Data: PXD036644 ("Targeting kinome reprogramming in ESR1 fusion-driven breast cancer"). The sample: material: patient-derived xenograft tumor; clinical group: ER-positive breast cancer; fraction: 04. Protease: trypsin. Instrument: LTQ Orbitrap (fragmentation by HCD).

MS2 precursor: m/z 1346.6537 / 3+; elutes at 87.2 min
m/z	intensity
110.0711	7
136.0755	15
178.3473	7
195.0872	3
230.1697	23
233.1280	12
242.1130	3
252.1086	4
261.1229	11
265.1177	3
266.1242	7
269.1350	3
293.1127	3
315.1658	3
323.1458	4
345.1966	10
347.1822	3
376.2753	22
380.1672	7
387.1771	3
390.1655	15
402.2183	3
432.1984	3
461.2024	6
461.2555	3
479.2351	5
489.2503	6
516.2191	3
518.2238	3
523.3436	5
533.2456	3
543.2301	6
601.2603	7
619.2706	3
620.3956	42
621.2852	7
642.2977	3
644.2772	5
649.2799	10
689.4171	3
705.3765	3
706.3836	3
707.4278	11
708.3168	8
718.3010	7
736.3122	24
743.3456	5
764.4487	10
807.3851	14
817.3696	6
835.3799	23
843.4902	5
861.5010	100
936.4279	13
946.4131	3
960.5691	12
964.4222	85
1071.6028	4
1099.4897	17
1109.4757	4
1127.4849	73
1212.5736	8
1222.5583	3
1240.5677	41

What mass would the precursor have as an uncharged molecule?
Result 4036.939 Da; calc: (m/z − 1.00728) × 3.

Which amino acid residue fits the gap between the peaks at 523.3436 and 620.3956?
Gap: 97.0520 | Match: proline (P) | Residue mass: 97.0528

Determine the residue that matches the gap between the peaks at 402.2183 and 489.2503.
Gap 87.0320: serine (S), residue mass 87.0320.

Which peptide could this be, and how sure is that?
[+229.1629]-DGSC[+57.0215]SVEYIPYEAGTYSLNVTYGGHQVPGSPFK[+229.1629]
Chance of being right: 99%
Other candidates: -

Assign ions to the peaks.
110.07 immonium H, 136.08 immonium Y, 195.09 internal GH, 230.17 tag ion, 233.13 internal PY-28, 242.11 internal PGS, 252.11 internal GGH, 261.12 internal PY, 265.12 internal TY, 266.12 internal HQ, 293.11 internal EY, 315.17 internal SLN, 323.15 internal GHQ, 345.20 b(1), 376.28 y(1), 380.17 internal GGHQ, 390.17 internal PYE, 402.22 b(2), 461.20 internal PYEA, 461.26 a(3), 489.25 b(3), 518.22 internal PYEAG, 523.34 y(2), 619.27 internal PYEAGT, 620.40 y(3), 621.29 a(4), 649.28 b(4), 689.42 y(4)-18, 707.43 y(4), 708.32 a(5), 718.30 b(5)-18, 736.31 b(5), 764.45 y(5), 807.39 a(6), 817.37 b(6)-18, 835.38 b(6), 843.49 y(6)-18, 861.50 y(6), 936.43 a(7), 946.41 b(7)-18, 960.57 y(7), 964.42 b(7), 1071.60 y(8)-17, 1099.49 a(8), 1109.48 b(8)-18, 1127.48 b(8), 1212.57 a(9), 1222.56 b(9)-18, 1240.57 b(9)